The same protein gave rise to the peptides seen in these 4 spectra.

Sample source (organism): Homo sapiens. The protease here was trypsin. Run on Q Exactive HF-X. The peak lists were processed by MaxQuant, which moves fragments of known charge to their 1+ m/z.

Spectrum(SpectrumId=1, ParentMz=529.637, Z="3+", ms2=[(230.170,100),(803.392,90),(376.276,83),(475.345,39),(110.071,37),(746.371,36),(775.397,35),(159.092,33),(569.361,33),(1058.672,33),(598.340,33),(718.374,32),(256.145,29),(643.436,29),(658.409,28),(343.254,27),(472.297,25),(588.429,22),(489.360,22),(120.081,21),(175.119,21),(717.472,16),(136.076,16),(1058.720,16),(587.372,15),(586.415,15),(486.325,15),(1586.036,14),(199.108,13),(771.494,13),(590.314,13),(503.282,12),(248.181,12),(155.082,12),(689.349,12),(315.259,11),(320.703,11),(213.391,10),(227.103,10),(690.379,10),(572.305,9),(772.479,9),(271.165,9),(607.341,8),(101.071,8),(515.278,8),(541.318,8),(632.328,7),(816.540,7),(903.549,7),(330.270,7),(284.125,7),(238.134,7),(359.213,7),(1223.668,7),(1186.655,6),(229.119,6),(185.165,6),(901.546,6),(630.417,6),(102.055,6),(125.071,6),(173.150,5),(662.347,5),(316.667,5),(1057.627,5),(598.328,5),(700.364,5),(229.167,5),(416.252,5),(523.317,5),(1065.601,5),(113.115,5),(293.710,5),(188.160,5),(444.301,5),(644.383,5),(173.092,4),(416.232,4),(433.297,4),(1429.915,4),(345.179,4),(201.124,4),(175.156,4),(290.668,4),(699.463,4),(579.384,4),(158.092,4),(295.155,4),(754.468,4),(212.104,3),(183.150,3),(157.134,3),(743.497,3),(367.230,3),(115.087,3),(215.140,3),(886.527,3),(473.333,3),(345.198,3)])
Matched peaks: 376.28 y1 +K[TMT6plex], 489.36 y2 +L, 586.42 y3 +P, 293.71 y3++, 643.44 y4 +G, 772.48 y5 +E, 416.25 b1 +[TMT6plex]-W, 503.28 b2 +S, 590.31 b3 +S, 718.37 b4 +Q, 754.47 y5-H2O, 572.31 b3-H2O, 700.36 b4-H2O, 690.38 a4, 284.13 int. PEG, 101.07 imm Q, 102.06 imm E, 159.09 imm W, 230.17 intact tag
Top candidate: [TMT6plex]-WSSQPEGPLK[TMT6plex]
Probability: 0.99
Alternative assignments: none

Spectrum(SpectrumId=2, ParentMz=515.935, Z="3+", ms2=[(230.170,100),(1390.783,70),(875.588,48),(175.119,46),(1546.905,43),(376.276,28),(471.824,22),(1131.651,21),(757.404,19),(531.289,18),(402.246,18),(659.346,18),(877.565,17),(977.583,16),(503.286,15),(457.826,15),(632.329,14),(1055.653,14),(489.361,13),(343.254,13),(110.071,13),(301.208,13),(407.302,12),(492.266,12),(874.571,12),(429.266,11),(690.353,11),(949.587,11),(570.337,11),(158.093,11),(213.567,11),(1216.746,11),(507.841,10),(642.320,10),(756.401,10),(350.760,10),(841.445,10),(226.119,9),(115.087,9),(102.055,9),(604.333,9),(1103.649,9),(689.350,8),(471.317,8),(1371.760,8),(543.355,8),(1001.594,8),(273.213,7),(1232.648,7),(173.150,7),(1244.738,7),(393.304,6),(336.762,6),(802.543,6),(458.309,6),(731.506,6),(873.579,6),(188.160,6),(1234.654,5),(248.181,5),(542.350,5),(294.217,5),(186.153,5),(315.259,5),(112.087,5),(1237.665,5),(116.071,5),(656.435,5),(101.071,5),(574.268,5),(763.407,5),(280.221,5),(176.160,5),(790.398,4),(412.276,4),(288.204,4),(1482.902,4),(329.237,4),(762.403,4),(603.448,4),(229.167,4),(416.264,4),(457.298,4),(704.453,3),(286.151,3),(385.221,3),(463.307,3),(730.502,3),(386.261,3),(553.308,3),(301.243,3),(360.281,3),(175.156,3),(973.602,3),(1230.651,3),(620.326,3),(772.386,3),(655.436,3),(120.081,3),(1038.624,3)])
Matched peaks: 175.12 y1 +R, 288.20 y2 +L, 402.25 y4 +GG, 531.29 y5 +E, 659.35 y6 +Q, 756.40 y7 +P, 343.25 b1 +[TMT6plex]-L, 503.29 b2 +C[Carbamidomethyl], 632.33 b3 +E, 689.35 b4 +G, 790.40 b5 +T, 158.09 y1-NH3, 385.22 y4-NH3, 642.32 y6-NH3, 772.39 b5-H2O, 315.26 a1, 604.33 a3, 762.40 a5, 101.07 imm Q, 102.06 imm E, 112.09 imm R-NH3, 230.17 intact tag
Top candidate: [TMT6plex]-LC[Carbamidomethyl]EGTPQEGGLR
Probability: 0.99
Alternative assignments: none

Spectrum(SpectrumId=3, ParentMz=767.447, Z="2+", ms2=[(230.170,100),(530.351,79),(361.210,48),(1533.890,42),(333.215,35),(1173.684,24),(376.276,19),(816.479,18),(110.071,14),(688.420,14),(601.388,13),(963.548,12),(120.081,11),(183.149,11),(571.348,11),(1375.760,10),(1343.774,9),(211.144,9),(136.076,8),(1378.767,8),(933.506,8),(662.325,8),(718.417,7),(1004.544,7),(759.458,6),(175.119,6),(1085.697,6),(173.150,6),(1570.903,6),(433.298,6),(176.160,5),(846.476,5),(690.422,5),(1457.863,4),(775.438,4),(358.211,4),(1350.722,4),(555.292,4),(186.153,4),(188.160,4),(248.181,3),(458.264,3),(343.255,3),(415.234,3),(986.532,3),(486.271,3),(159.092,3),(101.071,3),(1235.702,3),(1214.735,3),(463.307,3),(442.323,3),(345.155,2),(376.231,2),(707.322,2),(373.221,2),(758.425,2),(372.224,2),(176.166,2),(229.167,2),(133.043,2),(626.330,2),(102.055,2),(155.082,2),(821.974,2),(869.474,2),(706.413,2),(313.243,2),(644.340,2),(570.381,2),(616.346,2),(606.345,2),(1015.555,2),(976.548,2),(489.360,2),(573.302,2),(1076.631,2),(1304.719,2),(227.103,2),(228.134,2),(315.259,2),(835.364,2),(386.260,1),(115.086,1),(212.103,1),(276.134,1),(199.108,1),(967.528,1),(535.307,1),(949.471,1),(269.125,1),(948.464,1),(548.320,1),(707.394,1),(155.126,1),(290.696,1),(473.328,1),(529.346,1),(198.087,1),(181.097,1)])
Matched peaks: 376.28 y1 +K[TMT6plex], 433.30 y2 +G, 530.35 y3 +P, 601.39 y4 +A, 688.42 y5 +S, 759.46 y6 +A, 816.48 y7 +G, 963.55 y8 +F, 1076.63 y9 +L, 1173.68 y10 +P, 361.21 b1 +[TMT6plex]-M, 458.26 b2 +P, 571.35 b3 +L, 718.42 b4 +F, 775.44 b5 +G, 846.48 b6 +A, 933.51 b7 +S, 1004.54 b8 +A, 986.53 b8-H2O, 333.22 a1, 690.42 a4, 976.55 a8, 1533.89 precursor, 155.08 int. PG, 183.15 int. PL-CO, 211.14 int. PL, 276.13 int. FGA, 358.21 int. PLF, 415.23 int. PLFG, 486.27 int. PLFGA, 573.30 int. PLFGAS, 120.08 imm F, 230.17 intact tag
Top candidate: [TMT6plex]-MPLFGASAPGK[TMT6plex]
Probability: 0.99
Alternative assignments: none

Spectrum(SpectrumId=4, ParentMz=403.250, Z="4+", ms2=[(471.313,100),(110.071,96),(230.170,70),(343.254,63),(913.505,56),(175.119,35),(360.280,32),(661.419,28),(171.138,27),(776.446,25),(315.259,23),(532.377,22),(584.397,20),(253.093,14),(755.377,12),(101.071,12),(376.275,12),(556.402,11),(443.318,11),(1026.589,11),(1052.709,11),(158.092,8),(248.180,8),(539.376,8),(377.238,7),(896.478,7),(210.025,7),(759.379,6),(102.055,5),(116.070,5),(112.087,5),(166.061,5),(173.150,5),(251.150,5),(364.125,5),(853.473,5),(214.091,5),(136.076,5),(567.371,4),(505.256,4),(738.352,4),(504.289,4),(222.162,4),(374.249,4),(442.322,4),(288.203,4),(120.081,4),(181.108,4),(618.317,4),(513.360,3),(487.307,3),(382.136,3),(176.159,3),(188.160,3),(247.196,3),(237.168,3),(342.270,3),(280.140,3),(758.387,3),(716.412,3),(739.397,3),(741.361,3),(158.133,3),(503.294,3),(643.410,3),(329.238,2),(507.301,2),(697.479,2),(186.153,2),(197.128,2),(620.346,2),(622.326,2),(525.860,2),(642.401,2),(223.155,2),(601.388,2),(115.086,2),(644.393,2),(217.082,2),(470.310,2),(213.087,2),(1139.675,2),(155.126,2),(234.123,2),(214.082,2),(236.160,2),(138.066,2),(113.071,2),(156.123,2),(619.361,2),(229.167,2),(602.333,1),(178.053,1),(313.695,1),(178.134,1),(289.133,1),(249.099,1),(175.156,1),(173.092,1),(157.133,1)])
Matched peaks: 175.12 y1 +R, 532.38 y2 +K[TMT6plex], 661.42 y3 +E, 776.45 y4 +D, 913.51 y5 +H, 1026.59 y6 +I, 1139.68 y7 +L, 343.25 b1 +[TMT6plex]-I, 471.31 b2 +Q, 584.40 b3 +L, 697.48 b4 +I, 158.09 y1-NH3, 643.41 y3-H2O, 644.39 y3-NH3, 896.48 y5-NH3, 567.37 b3-NH3, 315.26 a1, 443.32 a2, 556.40 a3, 223.16 int. IH-CO, 251.15 int. IH, 253.09 int. HD, 364.13 int. HDE-H2O, 382.14 int. HDE, 487.31 int. EK[TMT6plex], 602.33 int. DEK[TMT6plex], 739.40 int. HDEK[TMT6plex], 101.07 imm Q, 102.06 imm E, 110.07 imm H, 112.09 imm R-NH3, 230.17 intact tag
Top candidate: [TMT6plex]-IQLIHDEK[TMT6plex]R
Probability: 0.99
Alternative assignments: none

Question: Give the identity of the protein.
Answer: Protein AHNAK2 (AHNAK2, Q8IVF2).